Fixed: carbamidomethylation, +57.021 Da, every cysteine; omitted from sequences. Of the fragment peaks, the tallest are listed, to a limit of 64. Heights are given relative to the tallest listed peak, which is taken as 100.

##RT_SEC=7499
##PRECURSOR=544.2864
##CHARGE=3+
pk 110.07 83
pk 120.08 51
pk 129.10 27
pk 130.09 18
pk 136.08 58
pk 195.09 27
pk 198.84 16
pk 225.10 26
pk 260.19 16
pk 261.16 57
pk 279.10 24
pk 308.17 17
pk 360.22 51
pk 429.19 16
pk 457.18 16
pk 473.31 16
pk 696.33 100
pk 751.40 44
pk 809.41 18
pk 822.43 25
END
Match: GHLTATDLADYLVNK [near certain, 99%]
Monoisotopic mass: 1629.8362 Da; Intensity explained: 80%; Bond coverage: 8 of 14; From protein: Argininosuccinate lyase (argH, B9L9W6); Location: 362-376; Residues the ladder does not order: G1-H2, T4-D7, D10-Y11, N14-K15
Annotation: 261.16 y2, 360.22 y3, 473.31 y4, 751.40 y6, 822.43 y7, 195.09 b2, 308.17 b3, 696.33 b7, 809.41 b8, 129.10 y1-H2O, 130.09 y1-NH3, 279.10 int DY, 110.07 Imm-H, 136.08 Imm-Y

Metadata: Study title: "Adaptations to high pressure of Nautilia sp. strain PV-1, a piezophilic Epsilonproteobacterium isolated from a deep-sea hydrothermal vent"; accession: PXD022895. Species sampled: Nautilia sp. PV-1. Sample details: strain: PV-1; material: cells; genome: NZ_CP026530. Protease: trypsin. Acquired on Q Exactive HF.